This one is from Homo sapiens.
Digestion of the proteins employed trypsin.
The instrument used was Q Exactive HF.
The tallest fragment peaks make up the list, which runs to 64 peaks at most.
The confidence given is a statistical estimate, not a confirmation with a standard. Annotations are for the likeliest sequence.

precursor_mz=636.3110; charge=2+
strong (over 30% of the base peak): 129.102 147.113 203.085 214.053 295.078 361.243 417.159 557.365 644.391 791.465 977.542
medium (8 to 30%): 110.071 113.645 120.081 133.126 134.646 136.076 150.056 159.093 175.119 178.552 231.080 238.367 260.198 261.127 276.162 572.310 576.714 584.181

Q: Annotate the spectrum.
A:
imm. F 120.08
y1-18 129.10
y1 147.11
imm. W 159.09
b2-64 231.08
y2 260.20
b2 295.08
y3 361.24
b3-64 417.16
y5 557.37
y6 644.39
y7 791.47
y8 977.54

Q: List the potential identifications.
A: {"M[Oxidation]M[Oxidation]WFSPVTLK": "99%"}

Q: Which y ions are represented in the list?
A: y1, y2, y3, y5, y6, y7 and y8.

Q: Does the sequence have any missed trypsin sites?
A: None present.

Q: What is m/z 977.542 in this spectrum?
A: At m/z 977.542 the ion is y8, which denotes the last 8 residues (WFSPVTLK), charge 1+.

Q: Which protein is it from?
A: Aldehyde oxidase (AOX1, Q06278), residues 241 to 250.